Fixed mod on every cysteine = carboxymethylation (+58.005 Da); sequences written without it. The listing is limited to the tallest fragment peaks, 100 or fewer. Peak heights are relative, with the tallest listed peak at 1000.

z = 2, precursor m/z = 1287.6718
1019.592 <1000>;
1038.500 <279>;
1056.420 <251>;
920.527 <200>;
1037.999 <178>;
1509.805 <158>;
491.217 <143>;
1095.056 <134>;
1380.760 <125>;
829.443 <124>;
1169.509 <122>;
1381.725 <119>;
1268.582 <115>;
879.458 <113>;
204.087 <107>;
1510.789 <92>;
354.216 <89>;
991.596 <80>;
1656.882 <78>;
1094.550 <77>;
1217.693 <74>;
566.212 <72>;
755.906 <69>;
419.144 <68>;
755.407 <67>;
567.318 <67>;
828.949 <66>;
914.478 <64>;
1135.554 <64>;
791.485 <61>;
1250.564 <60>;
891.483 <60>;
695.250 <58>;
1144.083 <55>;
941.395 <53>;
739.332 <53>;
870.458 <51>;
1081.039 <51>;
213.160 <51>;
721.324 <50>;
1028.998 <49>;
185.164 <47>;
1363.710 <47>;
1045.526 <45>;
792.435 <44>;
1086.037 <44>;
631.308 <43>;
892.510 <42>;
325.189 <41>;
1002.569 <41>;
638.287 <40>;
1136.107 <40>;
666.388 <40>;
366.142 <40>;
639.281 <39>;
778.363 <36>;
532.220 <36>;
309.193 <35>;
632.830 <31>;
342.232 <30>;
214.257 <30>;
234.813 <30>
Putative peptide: KGPAPLNLEVPTYEFTSDDLVIVG
Estimated confidence: confident
Modified residues: none | Theoretical neutral mass: 2573.3265 Da | Precursor mass error: +1.0 ppm | Backbone bonds with an ion: 12 of 23 | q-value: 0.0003 | Residues whose order the peaks leave open: K1-A4, P5-L8, P11-T12, S17-D19, I22-G24
Marked peaks: 354.22 is b4; 791.49 is b8; 920.53 is b9; 1019.59 is b10; 1217.69 is b12; 1380.76 is b13; 1509.81 is b14; 755.41 is b14^2; 1656.88 is b15; 828.95 is b15^2; 879.46 is b16^2; 1038.00 is b19^2; 1094.55 is b20^2; 1144.08 is b21^2; 1002.57 is b10-NH3; 870.46 is b16-H2O^2; 914.48 is b17-NH3^2; 1029.00 is b19-H2O^2; 1086.04 is b20-NH3^2; 991.60 is a10; 213.16 is int LV; 325.19 is int PLN; 419.14 is int TSDD; 491.22 is int PTYE; 567.32 is int PLNLE; 638.29 is int PTYEF; 666.39 is int PLNLEV; 739.33 is int PTYEFT; 755.91 is b14^2 M+1; 829.44 is b15^2 M+1; 1038.50 is b19^2 M+1; 1095.06 is b20^2 M+1

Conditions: Taxonomy: Sus scrofa. Conditions of this sample: material: vocal fold; treatment: decellularized. Proteolysis: trypsin. MS used: Orbitrap Fusion.